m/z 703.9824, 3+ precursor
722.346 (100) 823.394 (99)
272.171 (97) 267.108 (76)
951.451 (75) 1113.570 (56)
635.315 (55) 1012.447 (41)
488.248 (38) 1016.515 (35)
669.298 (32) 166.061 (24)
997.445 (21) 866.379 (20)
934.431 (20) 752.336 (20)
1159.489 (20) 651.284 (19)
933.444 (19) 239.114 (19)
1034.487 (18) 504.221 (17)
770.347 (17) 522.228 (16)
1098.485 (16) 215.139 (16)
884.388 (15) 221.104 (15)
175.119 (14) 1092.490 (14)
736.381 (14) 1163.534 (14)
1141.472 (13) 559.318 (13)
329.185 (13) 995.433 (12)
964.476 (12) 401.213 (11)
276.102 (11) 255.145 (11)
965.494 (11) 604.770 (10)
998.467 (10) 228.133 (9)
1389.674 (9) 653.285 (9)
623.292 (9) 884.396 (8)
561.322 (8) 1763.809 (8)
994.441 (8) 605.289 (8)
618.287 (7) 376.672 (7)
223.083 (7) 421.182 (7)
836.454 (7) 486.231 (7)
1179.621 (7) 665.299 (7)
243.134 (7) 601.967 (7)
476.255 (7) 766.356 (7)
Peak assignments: y(1) +R 175.119 | y(2) +P 272.171 | y(3) +E 401.213 | y(4) +S 488.248 | y(5) +F 635.315 | y(6) +S 722.346 | y(7) +T 823.394 | y(8) +Q 951.451 | y(9) +M[Oxidation] 1098.485 | b(1) +[Formyl]-H 166.061 | b(2) +T 267.108 | b(4) +PG 421.182 | b(5) +T 522.228 | b(6) +F 669.298 | b(7) +T 770.347 | b(8) +N 884.388 | b(9) +Q 1012.447 | b(10) +M[Oxidation] 1159.489 | y(2)-NH3 255.145 | y(5)-NH3 618.287 | y(8)-H2O 933.444 | y(8)-NH3 934.431 | y(9)-CH4SO 1034.487 | y(10)-H2O^2 604.770 | b(5)-H2O 504.221 | b(6)-H2O 651.284 | b(7)-H2O 752.336 | b(7)-H2O^2 376.672 | b(8)-H2O 866.379 | b(9)-H2O 994.441 | b(10)-H2O 1141.472 | a(2) 239.114 | int. QM[Oxidation] 276.102
Likeliest peptide: [Formyl]-HTPGTFTNQM[Oxidation]QTSFSEPR [uncertain, 50%] / HT[Formyl]PGTFTNQM[Oxidation]QTSFSEPR [outside chance, 10%] / HTPGT[Formyl]FTNQM[Oxidation]QTSFSEPR [outside chance, 10%] / another sequence or form [outside chance, 30%]
The doubt is over which residue is modified.
Observed mass: 2108.925 Da

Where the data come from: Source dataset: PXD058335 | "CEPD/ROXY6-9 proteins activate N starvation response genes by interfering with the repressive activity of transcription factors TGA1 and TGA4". The sample originates from Arabidopsis thaliana. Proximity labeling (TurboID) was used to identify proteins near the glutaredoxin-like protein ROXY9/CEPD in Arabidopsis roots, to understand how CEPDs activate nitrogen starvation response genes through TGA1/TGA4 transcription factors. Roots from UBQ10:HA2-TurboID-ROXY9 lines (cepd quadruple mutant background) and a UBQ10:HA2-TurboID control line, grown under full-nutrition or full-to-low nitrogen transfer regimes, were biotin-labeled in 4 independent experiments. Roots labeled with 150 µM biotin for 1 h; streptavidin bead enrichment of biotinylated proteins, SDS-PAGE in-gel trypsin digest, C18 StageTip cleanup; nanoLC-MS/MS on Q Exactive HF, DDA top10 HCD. Protein cleavage by trypsin. MS instrument: Q Exactive HF. Peaks come from MaxQuant's processed lists, in which most multiply charged fragments are given as 1+.